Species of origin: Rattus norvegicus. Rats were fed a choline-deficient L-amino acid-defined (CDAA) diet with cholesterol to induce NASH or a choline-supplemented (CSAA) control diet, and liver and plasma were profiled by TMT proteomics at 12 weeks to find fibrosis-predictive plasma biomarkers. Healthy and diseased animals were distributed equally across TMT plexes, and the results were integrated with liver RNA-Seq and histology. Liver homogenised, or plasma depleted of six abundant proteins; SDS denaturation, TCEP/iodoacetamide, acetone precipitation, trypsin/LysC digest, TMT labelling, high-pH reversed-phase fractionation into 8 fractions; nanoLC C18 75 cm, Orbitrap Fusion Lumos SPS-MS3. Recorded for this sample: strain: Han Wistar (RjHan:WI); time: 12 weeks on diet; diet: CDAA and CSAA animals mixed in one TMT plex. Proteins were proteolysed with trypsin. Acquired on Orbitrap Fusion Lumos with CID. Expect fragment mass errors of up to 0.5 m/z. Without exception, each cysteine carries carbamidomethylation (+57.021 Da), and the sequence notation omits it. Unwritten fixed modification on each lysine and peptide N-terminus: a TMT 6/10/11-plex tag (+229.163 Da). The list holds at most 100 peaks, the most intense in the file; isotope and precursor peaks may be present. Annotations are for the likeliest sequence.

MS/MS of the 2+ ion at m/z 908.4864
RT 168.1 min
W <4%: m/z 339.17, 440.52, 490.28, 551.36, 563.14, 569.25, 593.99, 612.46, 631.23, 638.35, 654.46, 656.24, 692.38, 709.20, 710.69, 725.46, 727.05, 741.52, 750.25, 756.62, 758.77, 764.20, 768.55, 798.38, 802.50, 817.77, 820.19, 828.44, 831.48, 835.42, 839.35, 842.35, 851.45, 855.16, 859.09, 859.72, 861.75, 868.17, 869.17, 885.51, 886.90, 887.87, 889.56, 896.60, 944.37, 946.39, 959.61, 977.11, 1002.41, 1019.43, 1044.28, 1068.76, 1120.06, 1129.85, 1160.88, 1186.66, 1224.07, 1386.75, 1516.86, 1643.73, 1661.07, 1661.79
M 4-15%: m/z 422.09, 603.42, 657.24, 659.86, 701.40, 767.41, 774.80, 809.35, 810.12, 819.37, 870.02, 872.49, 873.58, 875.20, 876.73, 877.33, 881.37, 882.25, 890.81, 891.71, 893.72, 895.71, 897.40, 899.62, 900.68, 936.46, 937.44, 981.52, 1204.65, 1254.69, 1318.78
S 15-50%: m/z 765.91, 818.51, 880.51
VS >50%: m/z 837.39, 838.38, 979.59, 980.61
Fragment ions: 837.39 = y7+ | 936.46 = y8+ +V | 654.46 = b4+ | 767.41 = b5+ +I | 880.51 = b6+ +I | 979.59 = b7+ +V | 1204.65 = b9+ +PQ | 659.86 = b10++ +L | 774.80 = b12++ +TE | 1186.66 = b9-H2O+ | 768.55 = b5+ isotope | 881.37 = b6+ isotope | 980.61 = b7+ isotope
Potential peptides:
- GHTEIIVPQLTESY, 99%
Precursor mass error: -1.9 ppm
Explained intensity: 45%
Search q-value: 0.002
Source protein: Ubiquitin-like modifier activating enzyme 6 (Uba6, A0ABK0LTY5)
Location: 862-875
Taxon: Rattus norvegicus
Neutral mass: 1814.958 Da
Residues the ladder does not order: G1-E4, P8-Q9, T11-E12, S13-Y14